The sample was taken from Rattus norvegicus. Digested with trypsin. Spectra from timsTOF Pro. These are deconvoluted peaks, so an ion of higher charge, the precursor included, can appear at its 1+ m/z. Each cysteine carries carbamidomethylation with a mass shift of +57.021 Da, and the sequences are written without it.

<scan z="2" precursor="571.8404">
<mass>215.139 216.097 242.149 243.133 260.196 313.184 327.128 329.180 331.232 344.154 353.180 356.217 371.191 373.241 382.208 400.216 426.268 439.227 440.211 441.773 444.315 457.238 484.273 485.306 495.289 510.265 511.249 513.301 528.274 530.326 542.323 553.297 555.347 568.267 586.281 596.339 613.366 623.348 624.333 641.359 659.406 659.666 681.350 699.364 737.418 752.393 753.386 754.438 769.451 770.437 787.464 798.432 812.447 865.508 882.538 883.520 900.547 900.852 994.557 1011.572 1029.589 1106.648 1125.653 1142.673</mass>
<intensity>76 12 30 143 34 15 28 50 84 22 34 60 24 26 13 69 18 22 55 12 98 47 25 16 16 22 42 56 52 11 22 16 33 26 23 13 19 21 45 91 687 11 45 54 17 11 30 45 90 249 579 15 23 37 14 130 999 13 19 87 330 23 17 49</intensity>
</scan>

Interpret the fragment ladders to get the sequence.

The neutral mass calculated from the precursor m/z 571.8404 and charge 2+ is 1141.666 Da.

y ladder, starting at 19.018 for water plus a proton, read from the C-terminus:
y2 260.196: +241.178 = a gap that fits K + L/I (order open)
y3 331.232: +71.036 = A
y4 444.315: +113.083 = L/I
y6 659.406: +215.091 = a gap that fits N + T, or Q + S (order open)
y7 787.464: +128.058 = Q
y8 900.547: +113.083 = L/I
y9 1029.589: +129.042 = E
Remainder from the last y ion to MH+: 113.08 = L/I

b-ion series, N-terminus onward, starting at 1.007 (a proton):
b2 243.133: +242.126 = a gap that fits E + L/I, or K + N (order open)
b3 356.217: +113.084 = L/I
b4 484.273: +128.056 = Q
b6 699.364: +215.091 = a gap that fits N + T, or Q + S (order open)
b7 812.447: +113.083 = L/I
From the final b ion to the whole peptide (MH+ minus water): 312.22 = possibly R + R

So far the sequence reads LELQ<gap 215.091>LA<gap 241.178>, with masses in place of the unread parts. L = Leu or Ile.

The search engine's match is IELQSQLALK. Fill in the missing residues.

215.091 = SQ (calculated 215.091)
241.178 = LK (calculated 241.179)
Calculated mass 1141.671 Da; observed 1141.666 Da.

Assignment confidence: very high, 99%
Peak identities: [(260.196, "y2"), (331.232, "y3"), (444.315, "y4"), (659.406, "y6"), (787.464, "y7"), (900.547, "y8"), (1029.589, "y9"), (243.133, "b2"), (356.217, "b3"), (484.273, "b4"), (699.364, "b6"), (812.447, "b7"), (555.347, "y5-NH3"), (769.451, "y7-H2O"), (770.437, "y7-NH3"), (882.538, "y8-H2O"), (883.520, "y8-NH3"), (441.773, "y8-H2O²⁺"), (1011.572, "y9-H2O"), (553.297, "b5-H2O"), (681.350, "b6-H2O"), (215.139, "a2"), (1142.673, "prec"), (216.097, "internal QS"), (242.149, "internal LQ"), (313.184, "internal QLA"), (329.180, "internal LQS"), (344.154, "internal QSQ"), (353.180, "internal ELQ-H2O"), (371.191, "internal ELQ"), (400.216, "internal SQLA"), (426.268, "internal QLAL"), (457.238, "internal LQSQ")]